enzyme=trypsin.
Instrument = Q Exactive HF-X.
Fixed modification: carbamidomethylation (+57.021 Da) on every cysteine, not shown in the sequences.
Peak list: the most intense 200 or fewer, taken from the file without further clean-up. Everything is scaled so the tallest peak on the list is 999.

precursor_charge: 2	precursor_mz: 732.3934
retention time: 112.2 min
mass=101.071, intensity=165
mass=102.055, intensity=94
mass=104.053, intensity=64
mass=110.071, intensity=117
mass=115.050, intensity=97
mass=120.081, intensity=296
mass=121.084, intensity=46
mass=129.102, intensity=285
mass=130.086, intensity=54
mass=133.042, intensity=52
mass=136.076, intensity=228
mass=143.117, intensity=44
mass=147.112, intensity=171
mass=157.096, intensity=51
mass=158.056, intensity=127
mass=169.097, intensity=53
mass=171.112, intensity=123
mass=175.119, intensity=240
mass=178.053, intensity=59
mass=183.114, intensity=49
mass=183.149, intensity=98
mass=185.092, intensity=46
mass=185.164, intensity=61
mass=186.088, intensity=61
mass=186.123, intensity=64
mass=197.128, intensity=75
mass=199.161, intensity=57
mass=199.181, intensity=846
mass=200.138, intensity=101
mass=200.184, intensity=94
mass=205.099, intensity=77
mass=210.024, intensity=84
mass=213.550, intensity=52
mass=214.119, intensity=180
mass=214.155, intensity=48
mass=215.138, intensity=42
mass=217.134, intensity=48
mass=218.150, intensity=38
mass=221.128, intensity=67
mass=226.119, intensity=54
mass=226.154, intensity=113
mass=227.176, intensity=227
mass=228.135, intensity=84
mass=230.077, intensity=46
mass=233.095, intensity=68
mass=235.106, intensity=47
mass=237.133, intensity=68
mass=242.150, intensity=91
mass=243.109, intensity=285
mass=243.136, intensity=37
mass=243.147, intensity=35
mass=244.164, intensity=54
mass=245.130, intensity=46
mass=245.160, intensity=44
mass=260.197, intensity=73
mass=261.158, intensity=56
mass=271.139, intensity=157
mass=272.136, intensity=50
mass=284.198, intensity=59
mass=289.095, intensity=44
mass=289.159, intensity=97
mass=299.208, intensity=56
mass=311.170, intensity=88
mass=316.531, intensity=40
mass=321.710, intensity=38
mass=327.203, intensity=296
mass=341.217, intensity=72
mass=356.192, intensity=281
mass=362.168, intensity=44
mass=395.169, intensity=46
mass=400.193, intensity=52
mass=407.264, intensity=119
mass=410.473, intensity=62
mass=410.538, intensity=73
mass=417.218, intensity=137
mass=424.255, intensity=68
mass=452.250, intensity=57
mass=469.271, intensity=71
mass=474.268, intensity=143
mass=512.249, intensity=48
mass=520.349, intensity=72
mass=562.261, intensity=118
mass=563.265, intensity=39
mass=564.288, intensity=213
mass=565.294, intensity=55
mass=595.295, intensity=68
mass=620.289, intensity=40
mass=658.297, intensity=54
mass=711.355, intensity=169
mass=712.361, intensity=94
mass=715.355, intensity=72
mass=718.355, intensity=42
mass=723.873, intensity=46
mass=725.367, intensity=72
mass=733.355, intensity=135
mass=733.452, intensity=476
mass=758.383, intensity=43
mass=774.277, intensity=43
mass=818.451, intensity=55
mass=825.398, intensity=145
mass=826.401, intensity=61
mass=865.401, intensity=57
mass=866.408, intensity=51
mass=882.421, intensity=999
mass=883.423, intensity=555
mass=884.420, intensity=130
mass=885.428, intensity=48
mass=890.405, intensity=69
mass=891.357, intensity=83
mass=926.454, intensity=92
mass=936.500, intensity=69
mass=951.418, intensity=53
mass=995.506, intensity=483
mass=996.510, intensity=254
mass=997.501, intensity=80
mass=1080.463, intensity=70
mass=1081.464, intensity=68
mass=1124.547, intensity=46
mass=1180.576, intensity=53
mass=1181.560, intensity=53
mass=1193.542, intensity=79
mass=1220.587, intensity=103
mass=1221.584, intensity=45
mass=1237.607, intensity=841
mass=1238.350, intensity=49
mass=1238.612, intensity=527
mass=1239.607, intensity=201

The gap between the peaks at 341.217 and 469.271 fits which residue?
The spacing of 128.054 matches glutamine (Q), whose residue mass is 128.059.

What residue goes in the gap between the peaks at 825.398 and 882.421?
Delta = 57.023; match: glycine (G) (residue mass 57.021).

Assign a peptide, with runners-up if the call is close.
LIGGQIGNFFQNR - 0.99

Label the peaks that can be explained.
175.119 [y1], 289.159 [y2], 417.218 [y3], 564.288 [y4], 711.355 [y5], 825.398 [y6], 882.421 [y7], 995.506 [y8], 1180.576 [y10], 1237.607 [y11], 227.176 [b2], 284.198 [b3], 341.217 [b4], 469.271 [b5], 272.136 [y2-NH3], 400.193 [y3-NH3], 865.401 [y7-NH3], 1220.587 [y11-NH3], 452.250 [b5-NH3], 199.181 [a2], 723.873 [precursor-NH3++], 115.050 [int(GG)], 143.117 [int(IG-CO)], 171.112 [int(IG)], 186.088 [int(GQ)], 214.155 [int(QI-CO)], 228.135 [int(IGG)], 242.150 [int(QI)], 243.109 [int(QN)], 356.192 [int(IGGQ)], 101.071 [Q immonium], 120.081 [F immonium], 121.084 [F immonium 13C], 200.184 [a2 13C], 565.294 [y4 13C], 712.361 [y5 13C], 826.401 [y6 13C], 866.408 [y7-NH3 13C], 883.423 [y7 13C], 884.420 [y7 13C2], 885.428 [y7 13C3], 996.510 [y8 13C], 1221.584 [y11-NH3 13C], 1238.612 [y11 13C], 1239.607 [y11 13C2]

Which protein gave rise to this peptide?
Uncharacterized protein (DPMN_045064, A0A9D4HX05, Dreissena polymorpha), residues 79 to 91.

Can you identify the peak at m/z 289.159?
m/z 289.159 is assigned as y2, that is, the last 2 residues (NR), charge 1+.